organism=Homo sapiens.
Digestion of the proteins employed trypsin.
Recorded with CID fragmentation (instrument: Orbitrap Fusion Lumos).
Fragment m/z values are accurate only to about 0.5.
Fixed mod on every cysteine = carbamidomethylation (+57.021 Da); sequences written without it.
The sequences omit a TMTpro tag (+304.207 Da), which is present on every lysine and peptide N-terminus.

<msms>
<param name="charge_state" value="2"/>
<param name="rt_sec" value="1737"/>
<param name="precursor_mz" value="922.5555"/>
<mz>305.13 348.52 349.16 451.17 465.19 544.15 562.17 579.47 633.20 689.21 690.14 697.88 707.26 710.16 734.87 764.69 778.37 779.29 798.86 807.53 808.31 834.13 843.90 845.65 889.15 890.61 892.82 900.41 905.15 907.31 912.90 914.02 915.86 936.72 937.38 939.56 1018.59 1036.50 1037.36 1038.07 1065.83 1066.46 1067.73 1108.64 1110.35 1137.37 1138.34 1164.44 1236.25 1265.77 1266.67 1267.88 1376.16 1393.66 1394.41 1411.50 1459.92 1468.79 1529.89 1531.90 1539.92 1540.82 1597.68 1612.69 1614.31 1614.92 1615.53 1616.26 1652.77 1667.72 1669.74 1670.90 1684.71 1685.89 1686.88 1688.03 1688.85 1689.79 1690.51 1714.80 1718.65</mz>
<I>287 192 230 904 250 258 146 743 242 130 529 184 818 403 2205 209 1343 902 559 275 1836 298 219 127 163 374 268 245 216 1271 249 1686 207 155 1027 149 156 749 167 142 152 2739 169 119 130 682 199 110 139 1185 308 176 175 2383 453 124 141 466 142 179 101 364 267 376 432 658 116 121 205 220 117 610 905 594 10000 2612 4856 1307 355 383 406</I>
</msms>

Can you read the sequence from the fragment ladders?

Precursor m/z = 922.5555, charge = 2+, neutral mass = 1843.096 Da.

The y ladder begins at 19.018 (water plus a proton) and is read from the C-terminus:
y1 451.17: +432.15 = K(+304.21)
y2 579.47: +128.30 = Q
y3 707.26: +127.79 = Q
y4 778.37: +71.11 = A
y5 907.31: +128.94 = E
y6 1036.50: +129.19 = E
y7 1468.79: +432.29 = K(+304.21)
Going from the last y ion to the whole peptide (MH+): 375.31 = A with the terminal +304.21

b ladder, starting at 1.007 for a proton, read from the N-terminus:
b2 808.31: +807.30 = possibly A + K(+304.21), after taking off the terminal +304.21 (order not shown)
b3 937.38: +129.07 = E
b4 1066.46: +129.08 = E
b5 1137.37: +70.91 = A
b6 1265.77: +128.40 = Q
b7 1393.66: +127.89 = Q
Between the last b ion and the whole peptide (MH+ - H2O): 432.43 = K(+304.21)

Match = AKEEAQQK, mass (calc.) = 1843.098 Da.

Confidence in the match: very strong, 99%
Assigned peaks:
y1 451.17
y2 579.47
y3 707.26
y4 778.37
y5 907.31
y6 1036.50
y7 1468.79
y7^2 734.87
b2 808.31
b3 937.38
b4 1066.46
b5 1137.37
b6 1265.77
b7 1393.66
y3-17 690.14
y6 M+1 1037.36
b5 M+1 1138.34
b6 M+1 1266.67